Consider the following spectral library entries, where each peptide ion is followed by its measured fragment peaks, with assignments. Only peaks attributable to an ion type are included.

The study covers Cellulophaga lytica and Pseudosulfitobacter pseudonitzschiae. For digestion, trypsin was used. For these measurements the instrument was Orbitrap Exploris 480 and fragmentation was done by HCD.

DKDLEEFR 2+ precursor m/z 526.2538
(120.081, 41) imm. F
(175.119, 16) y1
(226.119, 26) b2-H2O
(244.128, 10) b2
(322.187, 17) y2
(359.156, 14) b3
(451.227, 10) y3
(468.746, 15) y7 2+
(580.272, 21) y4
(693.355, 38) y5
(808.384, 100) y6
Match probability: 90%

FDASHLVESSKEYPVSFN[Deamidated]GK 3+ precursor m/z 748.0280
(110.071, 14) imm. H
(120.081, 63) imm. F
(129.102, 100) y1-H2O
(130.087, 9) y1-NH3
(136.076, 29) imm. Y
(147.113, 16) y1
(169.133, 9) internal PV-CO
(197.128, 10) internal PV
(204.134, 73) y2
(216.134, 12) internal SK
(235.108, 20) a2
(263.103, 36) b2
(319.161, 52) y3
(334.139, 13) b3
(375.197, 25) y7 2+
(466.229, 19) y4
(530.235, 15) a5
(546.258, 25) internal PVSFN[Deamidated]
(553.262, 44) y5
(558.227, 21) b5
(585.297, 11) y10 2+
(643.321, 15) a6
(652.329, 18) y6
(656.812, 27) b12-H2O 2+
(660.663, 20) y18 3+
(665.818, 49) b12 2+
(671.315, 41) b6
(699.010, 15) y19 3+
(731.373, 18) y7-H2O
(736.844, 9) y13 2+
(737.348, 10) y13 2+ iso1
(742.027, 22) precursor-H2O 3+
(752.367, 9) b7-H2O
(770.383, 34) b7
(786.384, 22) y14 2+
(842.928, 19) y15 2+
(899.427, 37) b8
(911.458, 26) y16 2+
(912.448, 59) y8
(954.972, 14) y17 2+
(955.470, 18) y17 2+ iso1
(986.457, 17) b9
(990.493, 18) y18 2+
(1019.964, 12) b18 2+
(1041.488, 37) y9
(1048.010, 12) y19 2+
(1055.483, 24) b10-H2O
(1073.499, 20) b10
Match probability: 99%

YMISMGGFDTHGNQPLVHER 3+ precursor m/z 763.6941
(104.053, 6) imm. M
(110.071, 6) imm. H
(120.081, 4) imm. F
(136.076, 29) imm. Y
(173.128, 3) internal IS-CO
(175.119, 14) y1
(201.123, 5) internal IS
(267.117, 100) a2
(295.111, 71) b2
(304.162, 7) y2
(314.152, 4) internal MIS-H2O
(332.164, 4) internal MIS
(408.197, 5) b3
(441.221, 27) y3
(477.216, 7) b4-H2O
(540.290, 11) y4
(593.807, 11) y10 2+
(644.333, 16) y11 2+
(653.368, 3) y5
(701.842, 8) y12 2+
(750.427, 38) y6
(775.380, 6) y13 2+
(803.892, 14) y14 2+
(823.393, 3) y15-H2O 2+
(823.889, 10) y15-NH3 2+
(832.402, 63) y15 2+
(878.486, 8) y7
(897.924, 33) y16 2+
(932.431, 10) y17-H2O 2+
(932.931, 14) y17-NH3 2+
(941.439, 93) y17 2+
(989.466, 13) y18-NH3 2+
(992.534, 8) y8
(997.981, 60) y18 2+
(1049.550, 36) y9
(1186.610, 12) y10
(1287.649, 9) y11
Match probability: 99%

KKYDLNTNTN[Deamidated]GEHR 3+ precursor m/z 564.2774
(110.071, 7) imm. H
(129.102, 61) b2 2+
(136.076, 19) imm. Y
(175.119, 28) y1
(216.098, 13) internal NT
(249.625, 13) y4 2+
(257.197, 10) b2
(279.096, 7) internal YD
(307.137, 7) y5 2+
(312.178, 33) y2
(348.655, 11) y6-H2O 2+
(357.662, 16) y6 2+
(373.196, 9) b6-NH3 2+
(406.174, 9) y7-NH3 2+
(423.227, 10) b7-H2O 2+
(423.723, 11) b7-NH3 2+
(441.221, 7) y3
(456.696, 7) y8-NH3 2+
(465.206, 7) y8 2+
(480.744, 8) b8-NH3 2+
(489.255, 11) b8 2+
(498.242, 68) y4
(535.288, 14) b4
(558.277, 21) precursor-H2O 3+
(558.604, 49) precursor-NH3 3+
(595.260, 10) y5-H2O
(596.241, 8) y5-NH3
(613.270, 100) y5
(648.374, 14) b5
(696.303, 8) y6-H2O
(708.803, 8) y12-H2O 2+
(709.303, 11) y12-NH3 2+
(714.316, 70) y6
(717.814, 7) y12 2+
(762.423, 19) b6
(773.355, 8) y13-NH3 2+
(781.870, 15) y13 2+
(811.333, 18) y7-NH3
(828.362, 35) y7
(863.466, 14) b7
(912.385, 9) y8-NH3
(929.410, 11) y8
(977.499, 13) b8
(1026.430, 7) y9-NH3
Match probability: 99%